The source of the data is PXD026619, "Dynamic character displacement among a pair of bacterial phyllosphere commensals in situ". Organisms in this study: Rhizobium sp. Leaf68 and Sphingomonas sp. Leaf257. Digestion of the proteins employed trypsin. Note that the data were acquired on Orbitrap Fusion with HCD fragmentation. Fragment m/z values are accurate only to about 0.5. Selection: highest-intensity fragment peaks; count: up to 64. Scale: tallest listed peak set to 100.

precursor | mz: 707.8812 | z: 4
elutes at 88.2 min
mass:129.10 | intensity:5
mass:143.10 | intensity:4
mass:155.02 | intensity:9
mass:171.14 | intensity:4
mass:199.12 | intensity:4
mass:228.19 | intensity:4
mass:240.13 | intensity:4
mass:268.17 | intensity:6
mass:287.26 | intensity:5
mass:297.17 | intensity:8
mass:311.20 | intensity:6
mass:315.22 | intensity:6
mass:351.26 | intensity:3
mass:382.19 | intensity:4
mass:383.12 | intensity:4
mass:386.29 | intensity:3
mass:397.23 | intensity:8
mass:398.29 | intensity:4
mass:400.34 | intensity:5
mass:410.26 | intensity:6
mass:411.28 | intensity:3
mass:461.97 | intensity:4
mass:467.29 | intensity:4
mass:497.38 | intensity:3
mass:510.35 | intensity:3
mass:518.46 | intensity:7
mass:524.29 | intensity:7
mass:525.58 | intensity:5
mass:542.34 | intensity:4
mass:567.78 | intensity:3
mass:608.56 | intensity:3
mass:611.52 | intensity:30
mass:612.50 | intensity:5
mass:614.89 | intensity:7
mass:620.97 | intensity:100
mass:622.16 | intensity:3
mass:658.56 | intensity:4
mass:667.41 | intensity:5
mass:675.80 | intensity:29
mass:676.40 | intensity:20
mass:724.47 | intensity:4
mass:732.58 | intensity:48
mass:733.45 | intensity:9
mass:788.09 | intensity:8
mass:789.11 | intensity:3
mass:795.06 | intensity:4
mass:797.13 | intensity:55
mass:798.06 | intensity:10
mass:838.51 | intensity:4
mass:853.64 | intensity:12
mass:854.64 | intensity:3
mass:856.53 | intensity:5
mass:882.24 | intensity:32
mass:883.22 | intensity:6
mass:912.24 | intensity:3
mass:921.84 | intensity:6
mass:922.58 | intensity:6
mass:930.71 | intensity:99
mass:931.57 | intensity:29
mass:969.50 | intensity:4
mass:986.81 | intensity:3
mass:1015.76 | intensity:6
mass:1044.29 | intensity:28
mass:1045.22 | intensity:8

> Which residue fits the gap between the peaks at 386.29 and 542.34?
The difference is 156.05, which corresponds to arginine (R), residue mass 156.10.

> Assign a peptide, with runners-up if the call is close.
* AGVSIGSGIGGLPGIEIESVNLHERGPGR	very strong, 99%

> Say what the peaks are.
129.10 (b2), 228.19 (b3), 297.17 (b4-H2O), 311.20 (y3-H2O), 315.22 (b4), 386.29 (y4), 410.26 (b5-H2O), 467.29 (b6-H2O), 524.29 (y5-H2O), 542.34 (y5), 611.52 (y11(2+)), 620.97 (y17(3+)), 675.80 (y12(2+)), 724.47 (b9-H2O), 732.58 (y13(2+)), 788.09 (y14-H2O(2+)), 797.13 (y14(2+)), 853.64 (y15(2+)), 856.53 (b11), 882.24 (y16(2+)), 930.71 (y17(2+)), 969.50 (b12), 1015.76 (y19(2+)), 1044.29 (y20(2+))